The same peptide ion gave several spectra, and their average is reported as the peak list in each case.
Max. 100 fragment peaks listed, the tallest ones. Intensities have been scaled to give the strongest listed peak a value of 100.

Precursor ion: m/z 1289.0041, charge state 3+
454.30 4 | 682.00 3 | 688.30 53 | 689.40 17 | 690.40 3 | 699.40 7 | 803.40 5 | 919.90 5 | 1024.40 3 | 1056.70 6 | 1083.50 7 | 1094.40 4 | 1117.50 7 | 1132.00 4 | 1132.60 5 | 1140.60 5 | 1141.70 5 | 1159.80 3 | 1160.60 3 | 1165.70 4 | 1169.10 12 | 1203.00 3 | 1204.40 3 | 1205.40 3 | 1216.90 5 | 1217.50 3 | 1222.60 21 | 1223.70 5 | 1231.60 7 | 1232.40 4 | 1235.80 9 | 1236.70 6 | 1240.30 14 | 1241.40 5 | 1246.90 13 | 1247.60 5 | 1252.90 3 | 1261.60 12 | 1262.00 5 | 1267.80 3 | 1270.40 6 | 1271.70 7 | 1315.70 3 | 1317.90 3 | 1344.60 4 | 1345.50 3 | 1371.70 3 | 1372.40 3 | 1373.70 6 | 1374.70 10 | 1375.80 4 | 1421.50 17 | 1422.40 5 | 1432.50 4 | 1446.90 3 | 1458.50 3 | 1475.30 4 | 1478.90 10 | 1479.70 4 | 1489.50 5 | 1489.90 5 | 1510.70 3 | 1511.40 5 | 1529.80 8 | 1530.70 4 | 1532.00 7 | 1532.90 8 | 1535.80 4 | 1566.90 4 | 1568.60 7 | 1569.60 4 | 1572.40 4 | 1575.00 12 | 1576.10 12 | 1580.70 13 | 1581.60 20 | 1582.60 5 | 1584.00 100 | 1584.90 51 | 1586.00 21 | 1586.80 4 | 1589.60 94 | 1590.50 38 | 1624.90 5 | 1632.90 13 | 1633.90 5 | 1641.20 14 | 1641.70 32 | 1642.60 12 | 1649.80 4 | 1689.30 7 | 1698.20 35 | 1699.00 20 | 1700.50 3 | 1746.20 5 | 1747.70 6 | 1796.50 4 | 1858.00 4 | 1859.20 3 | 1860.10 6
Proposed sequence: SLGNVIDPLDVIHGVSLQGLHDQLLNSNLDPSEVEK (99%)
Elemental formula: C168H274N46O58; Calculated mass: 3863.9905 Da; Explained intensity: 54%; Species: Rattus norvegicus; Order not fixed by the main ion series: S1-L2, G3-V5, P8-L9, I12-H13, G14-V15, S16-Q18, G19-D22, Q23-L24, S27-N28, P31-E35
Annotation:
688.30	y6
689.40	y6 M+1
699.40	b7
803.40	y7
1024.40	b10
1117.50	y10
1140.60	b22++
1222.60	y34+++
1231.60	y11
1232.40	y11 M+1
1240.30	b35+++
1246.90	y23++
1261.60	b24++
1317.90	b25++
1344.60	y12
1345.50	y12 M+1
1371.70	y25++
1373.70	b13
1374.70	b26++
1421.50	y26++
1475.30	b28++
1478.90	y27++
1529.80	b15
1530.70	b15 M+1
1532.00	b29++
1575.00	y29-H2O++
1580.70	b30-H2O++ or b30-NH3++
1584.00	y29++
1589.60	b30++
1641.70	y30++
1698.20	y31++
1858.00	b18
1859.20	b18 M+1
1860.10	b35++

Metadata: organism=Rattus norvegicus. The technique used to fragment the peptides was CID. The fragment scans are low resolution (about ±0.5 m/z).